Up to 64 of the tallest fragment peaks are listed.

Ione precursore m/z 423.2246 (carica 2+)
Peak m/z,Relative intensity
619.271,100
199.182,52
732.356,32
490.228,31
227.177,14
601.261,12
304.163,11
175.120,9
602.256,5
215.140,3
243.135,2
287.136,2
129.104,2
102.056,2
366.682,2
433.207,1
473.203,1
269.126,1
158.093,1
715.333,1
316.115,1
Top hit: LLEGEER [99%]
Molecular formula: C35H60N10O14; Calculated mass: 844.4290 Da; Matched intensity: 97%; Bonds covered: 6 of 6; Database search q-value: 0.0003; Taxon: Acididesulfobacillus acetoxydans; Observed mass: 844.435 Da
Fragment assignments:
imm E 102.056
y1-NH3 158.093
y1 175.120
a2 199.182
internal-LE-CO 215.140
b2 227.177
internal-LE 243.135
y2-NH3 287.136
y2 304.163
internal-EGE 316.115
y6^2+ 366.682
y3 433.207
y4-NH3 473.203
y4 490.228
y5-H2O 601.261
y5 619.271
y6-NH3 715.333
y6 732.356

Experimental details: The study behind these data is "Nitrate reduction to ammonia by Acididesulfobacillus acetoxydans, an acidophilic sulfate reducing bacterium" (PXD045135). This one is from Acididesulfobacillus acetoxydans. Sample conditions: strain: DSM 29876; material: cells; medium: anoxic basal medium with glycerol and yeast extract; time: mid-exponential phase; treatment: nitrate as electron acceptor (20 mM nitrate). Protease: trypsin. Instrument: Orbitrap Exploris 480 (fragmentation by HCD).